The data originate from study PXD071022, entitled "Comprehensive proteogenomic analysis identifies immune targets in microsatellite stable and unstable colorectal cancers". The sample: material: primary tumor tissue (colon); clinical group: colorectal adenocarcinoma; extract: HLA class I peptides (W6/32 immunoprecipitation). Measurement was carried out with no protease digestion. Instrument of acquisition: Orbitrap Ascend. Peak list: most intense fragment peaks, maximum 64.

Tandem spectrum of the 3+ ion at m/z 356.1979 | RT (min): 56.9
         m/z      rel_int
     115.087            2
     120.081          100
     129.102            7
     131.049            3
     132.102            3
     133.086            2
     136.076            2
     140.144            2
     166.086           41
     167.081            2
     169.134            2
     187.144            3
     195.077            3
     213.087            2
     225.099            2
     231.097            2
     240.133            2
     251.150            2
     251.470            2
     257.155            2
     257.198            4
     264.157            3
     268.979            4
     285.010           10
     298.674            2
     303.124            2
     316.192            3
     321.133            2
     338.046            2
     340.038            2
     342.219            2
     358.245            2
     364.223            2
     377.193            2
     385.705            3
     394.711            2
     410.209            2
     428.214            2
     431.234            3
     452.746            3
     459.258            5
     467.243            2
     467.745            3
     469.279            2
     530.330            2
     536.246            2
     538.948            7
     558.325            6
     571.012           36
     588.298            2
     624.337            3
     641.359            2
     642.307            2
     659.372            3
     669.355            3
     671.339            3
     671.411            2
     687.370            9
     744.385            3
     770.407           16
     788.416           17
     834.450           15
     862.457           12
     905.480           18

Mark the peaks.
  166.086 y1 +F
  257.198 b2 +KK
  129.102 b2++
  459.258 b4 +SD
  558.325 b5 +V
  687.370 b6 +E
  788.416 b7 +T
  394.711 b7++
  669.355 b6-H2O
  770.407 b7-H2O
  385.705 b7-H2O++
  530.330 a5
  659.372 a6
  213.087 internal ET-H2O
  231.097 internal ET
  120.081 F immonium

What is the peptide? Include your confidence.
{"KKSDVETIF": "firm"}